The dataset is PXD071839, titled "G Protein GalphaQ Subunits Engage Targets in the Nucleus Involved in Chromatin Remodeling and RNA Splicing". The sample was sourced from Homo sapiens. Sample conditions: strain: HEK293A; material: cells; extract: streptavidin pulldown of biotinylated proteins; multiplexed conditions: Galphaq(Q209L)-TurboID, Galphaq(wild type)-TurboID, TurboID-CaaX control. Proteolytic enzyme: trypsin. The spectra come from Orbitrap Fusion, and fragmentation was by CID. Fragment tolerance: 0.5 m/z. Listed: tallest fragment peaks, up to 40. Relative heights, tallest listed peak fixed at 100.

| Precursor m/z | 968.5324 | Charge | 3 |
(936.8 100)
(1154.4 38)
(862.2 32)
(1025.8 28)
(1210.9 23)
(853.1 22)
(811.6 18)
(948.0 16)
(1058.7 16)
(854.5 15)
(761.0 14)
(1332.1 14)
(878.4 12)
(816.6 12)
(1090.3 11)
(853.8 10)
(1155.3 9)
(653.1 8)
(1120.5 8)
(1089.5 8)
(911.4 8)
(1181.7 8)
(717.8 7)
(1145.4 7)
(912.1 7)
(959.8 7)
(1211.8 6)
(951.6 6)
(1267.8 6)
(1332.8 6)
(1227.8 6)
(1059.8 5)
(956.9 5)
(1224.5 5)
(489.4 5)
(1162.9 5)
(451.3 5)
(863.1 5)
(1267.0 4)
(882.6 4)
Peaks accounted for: y1+ 451.3, y5++ 653.1, y7++ 761.0, y8++ 811.6, y9++ 862.2, y10++ 911.4, y12++ 1025.8, y13++ 1089.5, y14++ 1154.4, y15++ 1210.9, y17++ 1332.1, b7+ 854.5, b10+ 1181.7, b17++ 1162.9, y9-H2O++ 853.1
Assignment: IQEIIEQLDVTTSEYEK[TMTpro]EK[TMTpro], very high, 99%
Modified residues: a TMTpro tag on K17 and a TMTpro tag on K19
Molecular formula: C116[13C]14H213N25[15N]4O44
Calculated monoisotopic mass: 2902.5672 Da
Error: +2.8 ppm
Matched intensity: 46%
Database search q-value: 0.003
Protein match: 60 kDa heat shock protein, mitochondrial (HSPD1, P10809)
Species: Homo sapiens